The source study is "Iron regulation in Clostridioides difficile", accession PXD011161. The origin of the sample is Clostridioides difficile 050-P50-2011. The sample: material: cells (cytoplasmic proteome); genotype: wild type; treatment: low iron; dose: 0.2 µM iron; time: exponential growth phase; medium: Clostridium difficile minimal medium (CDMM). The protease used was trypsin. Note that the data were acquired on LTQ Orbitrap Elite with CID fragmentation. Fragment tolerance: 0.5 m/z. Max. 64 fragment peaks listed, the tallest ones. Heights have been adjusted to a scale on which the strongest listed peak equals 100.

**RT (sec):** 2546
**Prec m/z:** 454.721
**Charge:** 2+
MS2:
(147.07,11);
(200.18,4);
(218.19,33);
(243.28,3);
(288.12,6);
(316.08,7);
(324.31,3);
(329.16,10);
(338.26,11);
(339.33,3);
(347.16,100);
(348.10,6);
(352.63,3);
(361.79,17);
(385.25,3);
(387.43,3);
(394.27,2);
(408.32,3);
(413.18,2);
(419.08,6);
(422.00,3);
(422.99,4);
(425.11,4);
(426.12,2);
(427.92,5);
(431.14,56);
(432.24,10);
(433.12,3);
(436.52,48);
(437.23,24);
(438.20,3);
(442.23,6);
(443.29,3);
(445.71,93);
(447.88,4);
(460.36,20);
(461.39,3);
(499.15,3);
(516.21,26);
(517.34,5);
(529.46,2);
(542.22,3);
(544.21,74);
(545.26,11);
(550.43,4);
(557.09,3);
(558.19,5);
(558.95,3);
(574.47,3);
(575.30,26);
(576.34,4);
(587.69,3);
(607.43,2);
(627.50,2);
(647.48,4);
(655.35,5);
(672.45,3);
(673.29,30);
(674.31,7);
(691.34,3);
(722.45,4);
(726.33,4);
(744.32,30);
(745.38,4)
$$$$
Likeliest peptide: EGFDLEAK (confidence 99%)
Mods: none
Molecular formula: C40H61N9O15
Calculated monoisotopic mass: 907.4287 Da
Bond coverage: 6 of 7
Precursor neutral mass: 907.427 Da
Labelled peaks: y3 = 347.16, parent-H2O²⁺ = 445.71, b5-H2O = 544.21, b4-H2O = 431.14, y2 = 218.19, b6-H2O = 673.29, b7-H2O = 744.32, y5 = 575.30, y4 = 460.36, y6²⁺ = 361.79, b5-H2O+i = 545.26, y1 = 147.07, y3-H2O = 329.16, b4-H2O+i = 432.24, b6-H2O+i = 674.31, b3-H2O = 316.08, y4-H2O = 442.23, b7-H2O+i = 745.38, y6 = 722.45, y2-H2O = 200.18, y5+i = 576.34, b6 = 691.34, y4+i = 461.39